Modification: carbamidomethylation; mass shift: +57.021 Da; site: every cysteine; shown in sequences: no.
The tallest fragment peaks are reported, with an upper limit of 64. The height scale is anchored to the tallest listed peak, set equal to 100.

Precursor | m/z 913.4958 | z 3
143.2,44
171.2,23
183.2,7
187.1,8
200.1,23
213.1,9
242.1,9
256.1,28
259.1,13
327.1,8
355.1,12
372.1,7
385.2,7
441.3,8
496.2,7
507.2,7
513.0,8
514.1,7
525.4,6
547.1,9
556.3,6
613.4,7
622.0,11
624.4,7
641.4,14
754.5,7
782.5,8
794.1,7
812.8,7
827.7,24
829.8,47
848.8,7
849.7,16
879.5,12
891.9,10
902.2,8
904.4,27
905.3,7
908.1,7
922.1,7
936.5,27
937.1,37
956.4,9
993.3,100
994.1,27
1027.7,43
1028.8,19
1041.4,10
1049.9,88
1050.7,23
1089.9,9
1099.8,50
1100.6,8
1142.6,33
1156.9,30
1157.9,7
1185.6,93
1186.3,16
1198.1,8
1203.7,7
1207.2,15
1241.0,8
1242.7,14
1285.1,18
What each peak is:
ion	m/z
y9	1027.7
y11 +SK	1242.7
y11²⁺	622.0
y15²⁺	794.1
y16²⁺ +A	829.8
y17²⁺ +V	879.5
y18²⁺ +D	936.5
y19²⁺ +L	993.3
y20²⁺ +I	1049.9
y22²⁺ +DV	1156.9
y23²⁺ +G	1185.6
y25²⁺ +AQ	1285.1
b2 +GI	171.2
b3 +A	242.1
b7	641.4
b8 +I	754.5
b6-NH3	525.4
b7-NH3	624.4
a2	143.2
y9+i	1028.8
Match: GIAQGDVILDVAGTSVSKPSEVQAQIR 99%
Formula: C117H200N34O41; Precursor mass error: +1.7 ppm; Intensity explained: 52%; Backbone bonds with an ion: 12 of 26; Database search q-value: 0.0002; Order not shown by the fragments: G1-I2, D6-V7, G13-V16, S17-K18, P19-R27

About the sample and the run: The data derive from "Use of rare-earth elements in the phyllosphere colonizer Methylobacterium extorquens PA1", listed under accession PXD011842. The sample was taken from Methylorubrum extorquens PA1. Experimental condition: strain: PA1; material: bacterial cells. Digestion was done with trypsin. MS instrument: Orbitrap Fusion | fragmentation: HCD. Fragment masses are of low resolution, good to about 0.5 m/z.